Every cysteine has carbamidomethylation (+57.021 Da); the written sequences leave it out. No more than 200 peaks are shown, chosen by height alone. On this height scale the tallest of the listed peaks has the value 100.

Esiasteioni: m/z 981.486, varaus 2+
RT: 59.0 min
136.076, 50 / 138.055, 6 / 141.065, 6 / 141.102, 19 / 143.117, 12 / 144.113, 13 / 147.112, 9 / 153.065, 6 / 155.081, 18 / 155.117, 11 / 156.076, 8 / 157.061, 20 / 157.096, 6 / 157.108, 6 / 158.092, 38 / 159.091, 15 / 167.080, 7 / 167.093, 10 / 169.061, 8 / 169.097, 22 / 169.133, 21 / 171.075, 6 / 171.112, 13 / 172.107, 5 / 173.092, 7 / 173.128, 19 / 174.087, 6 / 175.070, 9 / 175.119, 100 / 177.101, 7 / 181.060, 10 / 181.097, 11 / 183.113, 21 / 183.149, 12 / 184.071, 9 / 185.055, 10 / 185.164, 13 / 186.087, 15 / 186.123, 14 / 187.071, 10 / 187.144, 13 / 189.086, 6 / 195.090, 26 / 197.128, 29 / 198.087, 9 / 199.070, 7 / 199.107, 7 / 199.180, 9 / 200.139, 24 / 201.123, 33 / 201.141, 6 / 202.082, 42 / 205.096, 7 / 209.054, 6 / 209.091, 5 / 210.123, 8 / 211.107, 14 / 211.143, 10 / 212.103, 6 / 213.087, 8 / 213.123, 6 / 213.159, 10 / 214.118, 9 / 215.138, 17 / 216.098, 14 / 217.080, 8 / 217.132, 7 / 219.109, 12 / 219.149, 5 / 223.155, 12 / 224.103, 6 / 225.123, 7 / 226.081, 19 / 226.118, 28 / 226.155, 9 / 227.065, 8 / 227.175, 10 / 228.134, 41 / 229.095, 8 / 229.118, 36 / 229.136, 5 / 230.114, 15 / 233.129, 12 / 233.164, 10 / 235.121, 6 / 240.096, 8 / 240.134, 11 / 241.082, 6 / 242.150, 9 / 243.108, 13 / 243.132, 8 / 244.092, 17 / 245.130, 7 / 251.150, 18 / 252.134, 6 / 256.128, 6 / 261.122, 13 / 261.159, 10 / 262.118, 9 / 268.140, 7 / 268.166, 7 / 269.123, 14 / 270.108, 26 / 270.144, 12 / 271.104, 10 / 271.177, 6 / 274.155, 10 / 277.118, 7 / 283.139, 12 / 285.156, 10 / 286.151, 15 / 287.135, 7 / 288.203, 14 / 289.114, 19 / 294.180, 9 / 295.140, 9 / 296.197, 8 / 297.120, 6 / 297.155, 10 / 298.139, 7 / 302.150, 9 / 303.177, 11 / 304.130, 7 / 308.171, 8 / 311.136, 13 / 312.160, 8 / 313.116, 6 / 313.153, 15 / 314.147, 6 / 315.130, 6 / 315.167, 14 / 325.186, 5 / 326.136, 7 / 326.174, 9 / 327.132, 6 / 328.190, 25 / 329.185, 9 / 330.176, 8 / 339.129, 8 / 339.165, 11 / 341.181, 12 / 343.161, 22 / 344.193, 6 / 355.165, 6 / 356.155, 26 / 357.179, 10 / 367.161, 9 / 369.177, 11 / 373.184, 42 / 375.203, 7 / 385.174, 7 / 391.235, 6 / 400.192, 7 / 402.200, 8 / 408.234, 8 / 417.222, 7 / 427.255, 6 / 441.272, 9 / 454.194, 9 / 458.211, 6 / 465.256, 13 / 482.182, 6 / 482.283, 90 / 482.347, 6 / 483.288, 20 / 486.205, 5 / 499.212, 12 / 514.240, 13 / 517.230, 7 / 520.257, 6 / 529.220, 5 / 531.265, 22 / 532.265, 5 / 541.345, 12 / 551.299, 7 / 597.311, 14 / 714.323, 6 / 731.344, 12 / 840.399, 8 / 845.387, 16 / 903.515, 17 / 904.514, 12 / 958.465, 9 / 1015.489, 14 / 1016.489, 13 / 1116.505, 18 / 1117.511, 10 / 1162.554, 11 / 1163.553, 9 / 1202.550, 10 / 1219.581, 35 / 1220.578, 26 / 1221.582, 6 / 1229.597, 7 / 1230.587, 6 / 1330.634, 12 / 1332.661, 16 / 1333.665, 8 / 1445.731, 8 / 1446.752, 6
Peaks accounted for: 175.119 y1 | 303.177 y2 | 417.222 y3 | 531.265 y4 | 731.344 y6 | 845.387 y7 | 958.465 y8 | 1015.489 y9 | 1162.554 y10 | 1219.581 y11 | 1332.661 y12 | 175.070 b2 | 289.114 b3 | 402.200 b4 | 517.230 b5 | 157.108 y1-H2O | 158.092 y1-NH3 | 286.151 y2-NH3 | 400.192 y3-NH3 | 514.240 y4-NH3 | 714.323 y6-NH3 | 1202.550 y11-NH3 | 157.061 b2-H2O | 271.104 b3-H2O | 385.174 b4-NH3 | 499.212 b5-H2O | 261.122 a3 | 262.118 int GFG | 285.156 int GIN | 297.120 int NAE-H2O | 297.155 int SNL-H2O | 315.130 int NAE | 315.167 int SNL | 343.161 int NLD | 375.203 int LGFG | 532.265 y4 isotope | 1016.489 y9 isotope | 1163.553 y10 isotope | 1220.578 y11 isotope | 1221.582 y11 2nd isotope | 1333.665 y12 isotope
ID: SSNLDLLGFGINAENNQR
Confidence: strong
Competing matches: SNSLDLLGFGINAENNQR (very weak)
The peaks leave doubt about the order of one residue pair.
Chemical formula: C82H132N26O30
Backbone bonds with an ion: 15 of 17
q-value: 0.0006
Measured neutral mass: 1960.957 Da
Cleavage: one end was not made by the enzyme
Stretches of unproven order: A13-E14

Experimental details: Digested with trypsin. Fragmentation: HCD.